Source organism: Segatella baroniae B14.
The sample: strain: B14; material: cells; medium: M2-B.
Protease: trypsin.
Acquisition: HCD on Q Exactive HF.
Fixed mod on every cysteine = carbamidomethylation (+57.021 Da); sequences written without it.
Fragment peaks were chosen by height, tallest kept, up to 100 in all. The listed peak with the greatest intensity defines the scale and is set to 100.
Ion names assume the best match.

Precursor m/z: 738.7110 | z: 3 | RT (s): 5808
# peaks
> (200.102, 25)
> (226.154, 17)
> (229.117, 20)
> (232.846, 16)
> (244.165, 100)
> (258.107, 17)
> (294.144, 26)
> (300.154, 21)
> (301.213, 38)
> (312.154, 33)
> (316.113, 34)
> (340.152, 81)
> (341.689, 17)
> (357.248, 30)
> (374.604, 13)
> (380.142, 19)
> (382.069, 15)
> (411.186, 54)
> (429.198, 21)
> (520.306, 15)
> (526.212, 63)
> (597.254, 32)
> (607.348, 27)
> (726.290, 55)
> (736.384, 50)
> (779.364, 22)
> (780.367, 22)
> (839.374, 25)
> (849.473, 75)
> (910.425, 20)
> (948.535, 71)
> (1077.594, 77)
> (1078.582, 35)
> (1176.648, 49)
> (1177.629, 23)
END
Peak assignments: 200.102 -> int(AQ), 226.154 -> y2-H2O, 229.117 -> int(DL), 244.165 -> y2, 258.107 -> int(ADA), 300.154 -> int(DLA), 312.154 -> a3, 316.113 -> int(DAE), 340.152 -> b3, 357.248 -> y3, 380.142 -> int(ESY), 411.186 -> b4, 429.198 -> int(DAEL), 520.306 -> y4, 526.212 -> b5, 597.254 -> b6, 607.348 -> y5, 726.290 -> b7, 736.384 -> y6, 839.374 -> b8, 849.473 -> y7, 910.425 -> b9, 948.535 -> y8, 1077.594 -> y9, 1176.648 -> y10
Top hit: [-17.0265]-QDLADAELAQVEVLESYLPK
Certainty: 0.99
Modifications: cyclisation to pyroglutamate on the N-terminus; Molecular formula: C99H156N22O35; Intensity explained: 82%; Bonds covered: 16 of 19; Source protein: YqeY family protein (PBR_2748, D8DZ35); Organism: Segatella baroniae; Order taken from the database: Q1-L3, P19-K20